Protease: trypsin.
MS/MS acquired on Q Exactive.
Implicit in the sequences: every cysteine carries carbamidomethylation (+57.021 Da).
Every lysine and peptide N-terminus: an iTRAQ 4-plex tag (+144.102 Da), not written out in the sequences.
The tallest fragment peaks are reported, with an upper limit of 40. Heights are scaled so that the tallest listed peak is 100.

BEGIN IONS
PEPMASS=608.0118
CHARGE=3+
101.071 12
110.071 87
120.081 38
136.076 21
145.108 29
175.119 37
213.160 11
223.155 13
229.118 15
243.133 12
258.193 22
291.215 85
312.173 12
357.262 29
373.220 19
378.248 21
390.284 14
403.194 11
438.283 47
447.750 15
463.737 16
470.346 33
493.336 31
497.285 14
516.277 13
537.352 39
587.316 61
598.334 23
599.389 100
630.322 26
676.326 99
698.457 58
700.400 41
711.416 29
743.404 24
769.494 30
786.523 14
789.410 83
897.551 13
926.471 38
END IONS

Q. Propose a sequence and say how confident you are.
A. EELALLDGSNVVFK
Estimated confidence: secure

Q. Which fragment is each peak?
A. Imm-F at 120.081; intact tag at 145.108; y1+ at 291.215; b2+ at 403.194; y2+ at 438.283; b3+ at 516.277; y3+ at 537.352; b4+ at 587.316; b5+ at 700.400

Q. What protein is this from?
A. Prefoldin subunit 6 (Pfdn6, Q03958), residues 45 to 58.

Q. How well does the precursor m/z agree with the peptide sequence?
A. A theoretical m/z of 608.0115 puts the error at +0.4 ppm.

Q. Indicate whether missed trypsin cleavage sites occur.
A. No, none.

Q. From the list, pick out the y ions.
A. y1, y2 and y3.